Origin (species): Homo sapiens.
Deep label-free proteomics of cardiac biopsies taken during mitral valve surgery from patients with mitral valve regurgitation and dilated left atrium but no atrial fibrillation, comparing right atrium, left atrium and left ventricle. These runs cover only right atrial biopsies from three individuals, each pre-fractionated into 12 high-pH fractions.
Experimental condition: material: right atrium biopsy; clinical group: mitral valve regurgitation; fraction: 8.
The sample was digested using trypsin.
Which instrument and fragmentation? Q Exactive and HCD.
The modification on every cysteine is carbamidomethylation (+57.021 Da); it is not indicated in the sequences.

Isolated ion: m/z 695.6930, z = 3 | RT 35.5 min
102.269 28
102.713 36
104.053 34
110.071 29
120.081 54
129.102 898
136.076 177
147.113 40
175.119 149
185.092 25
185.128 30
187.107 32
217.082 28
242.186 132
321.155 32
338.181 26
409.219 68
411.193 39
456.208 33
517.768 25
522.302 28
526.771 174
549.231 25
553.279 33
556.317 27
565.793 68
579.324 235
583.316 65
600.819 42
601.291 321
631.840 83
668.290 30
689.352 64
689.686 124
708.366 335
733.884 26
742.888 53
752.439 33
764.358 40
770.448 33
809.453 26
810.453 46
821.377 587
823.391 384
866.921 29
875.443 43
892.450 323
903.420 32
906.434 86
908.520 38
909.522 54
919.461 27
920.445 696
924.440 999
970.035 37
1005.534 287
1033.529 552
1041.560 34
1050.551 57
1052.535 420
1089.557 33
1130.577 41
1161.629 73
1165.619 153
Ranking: {"RLSEDYGVLKTDEGIAYR": 0.99}
Chemical formula: C91H145N25O31 | Intensity explained: 78% | From protein: Peroxiredoxin-2 (PRDX2, P32119) | Residues: 110-127 | Observed mass: 2084.057 Da | Order not fixed by the main ion series: R1-D5
Explained peaks:
136.076,imm Y
175.119,y1
185.128,int(IA)
217.082,int(SE)
242.186,int(LK)
321.155,y2-NH3
338.181,y2
409.219,y3
411.193,b7 2+
517.768,y9-H2O 2+
522.302,y4
526.771,y9 2+
579.324,y5
583.316,y10 2+
601.291,b5
631.840,b11 2+
689.352,b12 2+
689.686,p-H2O 3+
708.366,y6
733.884,y13-H2O 2+
742.888,y13 2+
764.358,b6
821.377,b7
823.391,y7
892.450,a8
903.420,b8-NH3
906.434,y8-H2O
920.445,b8
924.440,y8
1005.534,a9
1033.529,b9
1052.535,y9
1161.629,b10
1165.619,y10